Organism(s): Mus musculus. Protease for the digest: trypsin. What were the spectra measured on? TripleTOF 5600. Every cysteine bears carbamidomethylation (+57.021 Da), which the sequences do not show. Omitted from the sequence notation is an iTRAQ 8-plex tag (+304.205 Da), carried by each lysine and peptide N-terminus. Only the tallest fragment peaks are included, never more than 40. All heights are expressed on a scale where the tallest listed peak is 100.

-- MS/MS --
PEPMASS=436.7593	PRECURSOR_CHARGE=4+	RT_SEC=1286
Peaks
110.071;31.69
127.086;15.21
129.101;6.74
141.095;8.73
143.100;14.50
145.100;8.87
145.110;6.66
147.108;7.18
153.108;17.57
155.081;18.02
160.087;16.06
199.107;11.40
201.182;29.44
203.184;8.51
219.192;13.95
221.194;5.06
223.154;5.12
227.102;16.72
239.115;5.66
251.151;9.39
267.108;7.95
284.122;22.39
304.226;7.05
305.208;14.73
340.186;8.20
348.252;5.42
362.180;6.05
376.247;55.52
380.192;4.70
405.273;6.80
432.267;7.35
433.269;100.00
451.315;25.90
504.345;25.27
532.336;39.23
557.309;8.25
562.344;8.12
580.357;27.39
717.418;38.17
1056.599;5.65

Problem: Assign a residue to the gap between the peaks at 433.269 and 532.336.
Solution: The distance between the peaks is 99.067, which fits the residue mass of valine (V), 99.068.

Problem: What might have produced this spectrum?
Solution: AGVVGPELHEK 99%

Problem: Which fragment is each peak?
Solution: immonium H 110.071; internal GP-CO 127.086; internal GP 155.081; internal PE-CO 199.107; internal PE 227.102; internal HE 267.108; internal GPE 284.122; cleaved tag 305.208; internal PEL 340.186; a1 348.252; internal ELH-H2O 362.180; b1 376.247; internal ELH 380.192; a2 405.273; b2 433.269; y1 451.315; a3 504.345; b3 532.336; y7 2+ 557.309; y2-H2O 562.344; y2 580.357; y3 717.418; y6 1056.599

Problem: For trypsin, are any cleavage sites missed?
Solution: Count: 0.

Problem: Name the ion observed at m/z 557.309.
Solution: Peak m/z 557.309 -> y7 2+: the last 7 residues (GPELHEK), charge 2+.